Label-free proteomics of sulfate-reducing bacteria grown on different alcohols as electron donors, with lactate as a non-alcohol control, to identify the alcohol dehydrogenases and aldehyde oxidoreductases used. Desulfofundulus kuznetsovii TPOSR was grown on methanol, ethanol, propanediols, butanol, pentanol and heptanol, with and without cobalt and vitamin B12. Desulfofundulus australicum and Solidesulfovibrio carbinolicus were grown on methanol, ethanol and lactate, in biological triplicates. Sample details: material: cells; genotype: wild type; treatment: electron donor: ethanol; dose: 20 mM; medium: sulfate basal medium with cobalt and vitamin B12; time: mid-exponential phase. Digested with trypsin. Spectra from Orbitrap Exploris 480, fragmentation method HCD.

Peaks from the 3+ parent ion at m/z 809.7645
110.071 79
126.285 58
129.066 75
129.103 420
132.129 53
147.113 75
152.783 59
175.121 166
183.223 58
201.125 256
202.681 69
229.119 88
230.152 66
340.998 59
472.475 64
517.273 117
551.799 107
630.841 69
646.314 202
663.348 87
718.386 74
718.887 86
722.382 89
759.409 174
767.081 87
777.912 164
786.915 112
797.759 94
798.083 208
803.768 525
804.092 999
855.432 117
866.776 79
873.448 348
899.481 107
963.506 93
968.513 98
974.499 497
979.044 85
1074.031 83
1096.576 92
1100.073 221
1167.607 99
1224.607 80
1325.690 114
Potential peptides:
- EVGNAIRDIQAGTKTNIENVER (prob. 0.99)
Mass error: +8.4 ppm | Cleavages seen: 13 of 21 | Source protein: Chemotaxis protein (C3Y92_15715, A0A4P6HT41) | Residues: 650-671 | Stretches of unproven order: E1-V2, G3-A5, I6-D8, G12-T13, N19-E21
Annotation: prec-NH3 3+ 804.09, prec-H2O 3+ 803.77, y8 974.50, y7 873.45, a2 201.13, y20 2+ 1100.07, y5 646.31, y6 759.41, y1 175.12, b15 2+ 777.91, y4 517.27, b8 855.43, b13 1325.69, y14 2+ 786.92, y9 2+ 551.80, b11 1167.61, b9 968.51, b10 1096.58, b7-H2O 722.38, b2 229.12, b13 2+ 663.35, b14-NH3 2+ 718.89, y17 2+ 979.04, internal AG 129.07, b14-H2O 2+ 718.39, y11 2+ 630.84, internal TK 230.15